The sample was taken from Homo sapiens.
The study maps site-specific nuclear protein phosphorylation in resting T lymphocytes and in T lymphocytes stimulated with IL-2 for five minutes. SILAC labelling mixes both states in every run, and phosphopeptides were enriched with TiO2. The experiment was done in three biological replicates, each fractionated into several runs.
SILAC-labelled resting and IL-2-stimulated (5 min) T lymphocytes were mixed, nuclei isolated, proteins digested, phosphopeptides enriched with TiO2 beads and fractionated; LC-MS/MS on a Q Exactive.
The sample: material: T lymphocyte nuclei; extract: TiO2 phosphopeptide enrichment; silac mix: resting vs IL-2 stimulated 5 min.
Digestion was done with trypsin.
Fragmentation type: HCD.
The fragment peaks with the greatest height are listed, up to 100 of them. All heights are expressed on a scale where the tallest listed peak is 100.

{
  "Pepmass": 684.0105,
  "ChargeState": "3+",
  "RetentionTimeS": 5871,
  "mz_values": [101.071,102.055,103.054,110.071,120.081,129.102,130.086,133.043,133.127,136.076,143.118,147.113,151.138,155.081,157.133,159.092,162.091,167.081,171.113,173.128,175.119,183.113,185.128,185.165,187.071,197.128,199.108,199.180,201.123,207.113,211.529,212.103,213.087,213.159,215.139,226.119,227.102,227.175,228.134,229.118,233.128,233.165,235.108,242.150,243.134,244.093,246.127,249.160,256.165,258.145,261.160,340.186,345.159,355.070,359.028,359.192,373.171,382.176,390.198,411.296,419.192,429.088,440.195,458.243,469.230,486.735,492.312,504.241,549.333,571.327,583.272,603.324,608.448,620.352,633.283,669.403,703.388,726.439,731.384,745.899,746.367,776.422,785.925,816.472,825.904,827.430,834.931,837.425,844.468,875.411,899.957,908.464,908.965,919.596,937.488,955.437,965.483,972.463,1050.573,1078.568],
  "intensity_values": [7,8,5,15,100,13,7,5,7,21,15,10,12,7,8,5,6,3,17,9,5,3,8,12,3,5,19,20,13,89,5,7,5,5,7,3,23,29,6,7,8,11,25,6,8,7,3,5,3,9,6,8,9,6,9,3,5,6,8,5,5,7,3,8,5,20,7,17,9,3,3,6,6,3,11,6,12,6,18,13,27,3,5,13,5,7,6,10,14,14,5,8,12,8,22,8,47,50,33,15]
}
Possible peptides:
* SFFALRDQIPELENNEK - confident
PTMs: none | Calculated mass: 2049.0167 Da | Mass error: -3.4 ppm | From protein: Myc proto-oncogene protein (MYC, P01106) | Organism: Homo sapiens | Precursor neutral mass: 2049.010 Da | Order taken from the database: S1-F2, A4-D7, N15-E16
Ion assignments: Imm-Q 101.07, Imm-E 102.06, Imm-F 120.08, y1-H2O 129.10, y1-NH3 130.09, y1 147.11, internal AL-CO 157.13, internal AL 185.13, internal PE-CO 199.11, a2 207.11, internal EL-CO 215.14, internal PE 227.10, b2 235.11, internal QI 242.15, internal EL 243.13, internal DQ 244.09, y2-H2O 258.15, internal IPE 340.19, y3-NH3 373.17, b3 382.18, y3 390.20, internal PELE 469.23, y8²⁺ 486.74, y4 504.24, internal PELEN 583.27, y5 633.28, y6 746.37, y14²⁺ 834.93, b7 837.43, y7 875.41, y15-NH3²⁺ 899.96, y15²⁺ 908.46, y15²⁺ 13C 908.97, a8 937.49, y8-NH3 955.44, b8 965.48, y8 972.46, a9 1050.57, b9 1078.57